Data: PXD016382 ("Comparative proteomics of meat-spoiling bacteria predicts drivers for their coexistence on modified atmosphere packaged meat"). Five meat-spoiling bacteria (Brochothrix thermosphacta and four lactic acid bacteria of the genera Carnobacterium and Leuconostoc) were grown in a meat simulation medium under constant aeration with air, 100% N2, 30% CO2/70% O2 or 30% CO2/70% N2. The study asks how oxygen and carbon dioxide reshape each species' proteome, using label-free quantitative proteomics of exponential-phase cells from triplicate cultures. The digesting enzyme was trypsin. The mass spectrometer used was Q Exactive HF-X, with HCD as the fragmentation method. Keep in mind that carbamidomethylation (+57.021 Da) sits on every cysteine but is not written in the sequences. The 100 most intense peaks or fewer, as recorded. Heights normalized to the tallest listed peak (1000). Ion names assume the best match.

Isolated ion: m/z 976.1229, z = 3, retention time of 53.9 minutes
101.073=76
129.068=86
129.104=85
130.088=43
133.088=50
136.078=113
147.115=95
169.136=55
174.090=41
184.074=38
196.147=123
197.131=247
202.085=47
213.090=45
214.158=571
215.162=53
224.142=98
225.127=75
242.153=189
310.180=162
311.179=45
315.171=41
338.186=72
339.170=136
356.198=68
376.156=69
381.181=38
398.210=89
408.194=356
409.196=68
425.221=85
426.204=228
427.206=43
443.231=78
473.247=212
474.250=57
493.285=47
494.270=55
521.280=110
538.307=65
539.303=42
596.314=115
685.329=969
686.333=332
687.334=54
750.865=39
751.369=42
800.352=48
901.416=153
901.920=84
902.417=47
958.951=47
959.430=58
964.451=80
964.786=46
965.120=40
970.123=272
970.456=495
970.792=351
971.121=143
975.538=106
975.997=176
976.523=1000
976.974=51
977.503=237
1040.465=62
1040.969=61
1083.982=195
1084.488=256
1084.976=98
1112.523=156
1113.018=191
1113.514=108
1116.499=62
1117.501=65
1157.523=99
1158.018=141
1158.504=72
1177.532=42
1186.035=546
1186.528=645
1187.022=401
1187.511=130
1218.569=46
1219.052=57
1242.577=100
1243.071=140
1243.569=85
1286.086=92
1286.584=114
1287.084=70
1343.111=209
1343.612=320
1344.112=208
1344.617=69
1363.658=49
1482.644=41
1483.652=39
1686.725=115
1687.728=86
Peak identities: {"147.12": "y(1) +K", "310.18": "y(2) +Y", "473.25": "y(3) +Y", "685.33": "y(5) +PD", "800.35": "y(6) +D", "1116.50": "y(9) +NTT", "750.87": "y(12)²⁺ +REV", "901.42": "y(14)²⁺ +WD", "1040.47": "y(16)²⁺ +YD", "1083.98": "y(17)²⁺ +S", "1157.52": "y(18)²⁺ +F", "1186.04": "y(19)²⁺ +G", "1242.58": "y(20)²⁺ +L", "1286.09": "y(21)²⁺ +S", "1343.11": "y(22)²⁺ +N", "242.15": "b(2) +QI", "356.20": "b(3) +N", "443.23": "b(4) +S", "129.10": "y(1)-H2O", "130.09": "y(1)-NH3", "224.14": "b(2)-H2O", "225.13": "b(2)-NH3", "338.19": "b(3)-H2O", "339.17": "b(3)-NH3", "425.22": "b(4)-H2O", "426.20": "b(4)-NH3", "538.31": "b(5)-H2O", "596.31": "b(6)-NH3", "1112.52": "b(19)-H2O²⁺", "1218.57": "b(21)-H2O²⁺", "1219.05": "b(21)-NH3²⁺", "101.07": "a(1)", "214.16": "a(2)", "970.12": "prec-H2O³⁺", "174.09": "NS-CO internal", "184.07": "NS-H2O internal", "202.09": "NS internal", "213.09": "DP internal", "315.17": "INS internal", "376.16": "PDY internal", "136.08": "Imm-Y", "215.16": "a(2) iso1", "427.21": "b(4)-NH3 iso1", "474.25": "y(3) iso1", "686.33": "y(5) iso1", "687.33": "y(5) iso2", "751.37": "y(12)²⁺ iso1", "901.92": "y(14)²⁺ iso1", "902.42": "y(14)²⁺ iso2", "970.46": "prec-H2O³⁺ iso1", "970.79": "prec-H2O³⁺ iso2", "971.12": "prec-H2O³⁺ iso3", "1040.97": "y(16)²⁺ iso1", "1084.49": "y(17)²⁺ iso1", "1113.02": "b(19)-H2O²⁺ iso1", "1113.51": "b(19)-H2O²⁺ iso2", "1117.50": "y(9) iso1", "1158.02": "y(18)²⁺ iso1", "1186.53": "y(19)²⁺ iso1", "1187.02": "y(19)²⁺ iso2", "1243.07": "y(20)²⁺ iso1", "1243.57": "y(20)²⁺ iso2", "1286.58": "y(21)²⁺ iso1", "1287.08": "y(21)²⁺ iso2", "1343.61": "y(22)²⁺ iso1", "1344.11": "y(22)²⁺ iso2", "1344.62": "y(22)²⁺ iso3"}
What it could be:
1. QINSLGFSYDWDREVNTTDPDYYK | confident
Modifications: none | Formula: C131H184N32O45 | Theoretical neutral mass: 2925.3093 Da | Mass error: +12.8 ppm | Bonds covered: 15 of 23 | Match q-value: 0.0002 | Order not shown by the fragments: Q1-I2, Y9-D10, W11-D12, R13-V15, N16-T18, P20-D21